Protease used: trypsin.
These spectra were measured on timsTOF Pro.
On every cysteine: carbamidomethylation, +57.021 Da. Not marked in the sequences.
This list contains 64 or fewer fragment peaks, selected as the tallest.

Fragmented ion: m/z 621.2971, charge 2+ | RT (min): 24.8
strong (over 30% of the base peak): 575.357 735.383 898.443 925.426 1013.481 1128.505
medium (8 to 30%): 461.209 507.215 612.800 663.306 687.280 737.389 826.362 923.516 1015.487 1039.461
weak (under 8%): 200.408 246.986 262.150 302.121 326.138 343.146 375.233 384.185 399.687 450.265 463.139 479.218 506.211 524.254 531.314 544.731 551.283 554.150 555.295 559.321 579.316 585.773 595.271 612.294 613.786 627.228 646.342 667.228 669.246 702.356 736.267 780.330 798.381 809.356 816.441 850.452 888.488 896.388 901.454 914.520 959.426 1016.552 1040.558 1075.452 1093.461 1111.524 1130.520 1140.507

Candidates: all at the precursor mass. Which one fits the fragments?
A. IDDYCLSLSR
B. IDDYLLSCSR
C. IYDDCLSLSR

(A)

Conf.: high
Assignments:
- y2, 262.150
- b3-H2O, 326.138
- y3, 375.233
- a4, 479.218
- b4, 507.215
- y5, 575.357
- precursor-H2O++, 612.294
- b5, 667.228
- y6, 735.383
- b6, 780.330
- y7, 898.443
- y8, 1013.481
- y9, 1128.505